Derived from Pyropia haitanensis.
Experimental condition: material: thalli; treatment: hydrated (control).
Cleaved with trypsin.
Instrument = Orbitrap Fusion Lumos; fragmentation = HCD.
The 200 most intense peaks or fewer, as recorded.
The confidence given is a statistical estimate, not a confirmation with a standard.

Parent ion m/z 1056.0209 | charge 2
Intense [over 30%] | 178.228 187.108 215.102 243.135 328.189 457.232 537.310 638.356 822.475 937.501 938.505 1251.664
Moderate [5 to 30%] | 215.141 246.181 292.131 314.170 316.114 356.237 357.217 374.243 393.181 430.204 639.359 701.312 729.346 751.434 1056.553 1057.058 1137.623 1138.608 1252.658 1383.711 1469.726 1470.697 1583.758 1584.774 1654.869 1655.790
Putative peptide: DVLEANSMNSIDAITYQVK
Estimated probability: 0.99
Modified residues: none
Monoisotopic mass: 2110.0252 Da
Precursor mass error: +1.0 ppm
Bonds covered: 15 of 18
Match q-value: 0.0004
From protein: Cytochrome c6 (petJ, M9PRP8)
Neutral mass: 2110.027 Da
Order taken from the database: D1-V2, S10-I11, V18-K19
Assigned peaks: y5 (638.356) | b2 (215.102) | a2 (187.108) | b3 (328.189) | y8 (937.501) | internal LE (243.135) | y4 (537.310) | b4 (457.232) | y11 (1251.664) | y8 M+1 (938.505) | y7 (822.475) | y6 (751.434) | y11 M+1 (1252.658) | y5 M+1 (639.359) | y13 (1469.726) | y3-NH3 (357.217) | y10 (1137.623) | internal LEA (314.170) | y14 (1583.758) | y14 M+1 (1584.774) | internal TYQ (393.181) | y3 (374.243) | y2 (246.181) | b7 (729.346) | internal YQ (292.131) | internal IT (215.141)